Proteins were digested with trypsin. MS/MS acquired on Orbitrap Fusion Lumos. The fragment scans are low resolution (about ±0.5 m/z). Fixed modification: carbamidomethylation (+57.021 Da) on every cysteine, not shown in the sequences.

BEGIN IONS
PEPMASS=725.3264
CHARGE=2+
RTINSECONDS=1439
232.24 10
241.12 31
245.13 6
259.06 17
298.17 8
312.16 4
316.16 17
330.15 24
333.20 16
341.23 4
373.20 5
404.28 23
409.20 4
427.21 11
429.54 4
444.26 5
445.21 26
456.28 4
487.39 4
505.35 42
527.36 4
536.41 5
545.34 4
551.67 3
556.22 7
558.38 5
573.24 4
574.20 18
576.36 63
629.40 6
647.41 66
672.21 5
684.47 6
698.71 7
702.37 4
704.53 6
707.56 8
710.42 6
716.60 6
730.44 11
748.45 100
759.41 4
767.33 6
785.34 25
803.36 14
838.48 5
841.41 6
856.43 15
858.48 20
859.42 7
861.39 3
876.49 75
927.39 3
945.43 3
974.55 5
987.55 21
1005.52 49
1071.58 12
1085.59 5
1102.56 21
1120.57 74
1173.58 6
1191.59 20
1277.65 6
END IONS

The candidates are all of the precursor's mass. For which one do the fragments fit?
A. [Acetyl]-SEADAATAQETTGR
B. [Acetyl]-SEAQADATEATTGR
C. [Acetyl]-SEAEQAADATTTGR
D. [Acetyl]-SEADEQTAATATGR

Answer: D

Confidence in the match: almost certain, 99%
Peak annotations:
748.45	y8
876.49	y9
1120.57	y11
647.41	y7
576.36	y6
1005.52	y10
505.35	y5
241.12	b2-H2O
445.21	b4
785.34	b7-H2O
330.15	b3
404.28	y4
1102.56	y11-H2O
987.55	y10-H2O
1191.59	y12
858.48	y9-H2O
574.20	b5
316.16	y3-NH3
259.06	b2
333.20	y3
856.43	b8-H2O
803.36	b7
730.44	y8-H2O
427.21	b4-H2O
232.24	y2
556.22	b5-H2O
1173.58	y12-H2O
629.40	y7-H2O
558.38	y6-H2O
702.37	b6
487.39	y5-H2O
312.16	b3-H2O
927.39	b9-H2O
945.43	b9